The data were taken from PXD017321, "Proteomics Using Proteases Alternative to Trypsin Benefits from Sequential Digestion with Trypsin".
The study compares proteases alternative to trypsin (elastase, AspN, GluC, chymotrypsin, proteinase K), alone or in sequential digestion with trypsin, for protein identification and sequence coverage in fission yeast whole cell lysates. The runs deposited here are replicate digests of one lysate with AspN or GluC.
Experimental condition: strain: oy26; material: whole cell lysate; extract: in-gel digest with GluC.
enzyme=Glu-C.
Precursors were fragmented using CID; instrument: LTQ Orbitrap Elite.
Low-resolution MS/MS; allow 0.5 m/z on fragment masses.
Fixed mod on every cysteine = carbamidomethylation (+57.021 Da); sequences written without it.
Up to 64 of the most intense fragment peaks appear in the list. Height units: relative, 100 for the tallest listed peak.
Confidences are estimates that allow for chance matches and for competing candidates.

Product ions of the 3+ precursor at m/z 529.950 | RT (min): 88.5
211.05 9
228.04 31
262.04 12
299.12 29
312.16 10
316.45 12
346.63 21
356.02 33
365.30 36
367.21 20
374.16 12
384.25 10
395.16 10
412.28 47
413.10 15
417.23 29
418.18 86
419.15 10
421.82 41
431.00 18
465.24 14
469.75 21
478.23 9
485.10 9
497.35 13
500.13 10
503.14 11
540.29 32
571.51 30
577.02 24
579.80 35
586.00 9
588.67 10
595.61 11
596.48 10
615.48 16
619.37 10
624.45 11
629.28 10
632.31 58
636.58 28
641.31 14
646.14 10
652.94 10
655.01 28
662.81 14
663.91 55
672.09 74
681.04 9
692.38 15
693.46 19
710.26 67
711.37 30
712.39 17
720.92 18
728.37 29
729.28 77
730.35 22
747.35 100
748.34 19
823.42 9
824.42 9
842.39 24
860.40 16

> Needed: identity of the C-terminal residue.
Residue: glutamate (E).

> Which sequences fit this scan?
LNALQTSIDTIRNE [99%]

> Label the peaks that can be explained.
- 211.05: b2-NH3
- 228.04: b2
- 262.04: y2
- 299.12: b3
- 384.25: a4
- 412.28: b4
- 413.10: b4 M+1
- 418.18: y3
- 419.15: y3 M+1
- 431.00: y7++
- 540.29: b5
- 586.00: b11++
- 632.31: y5
- 641.31: b6
- 655.01: b12-H2O++
- 663.91: b12++
- 681.04: y12++
- 720.92: b13++
- 728.37: b7
- 747.35: y6
- 748.34: y6 M+1
- 823.42: b8-H2O
- 860.40: y7

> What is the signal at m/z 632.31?
The ion y5 accounts for m/z 632.31: the last 5 residues (TIRNE), charge 1+.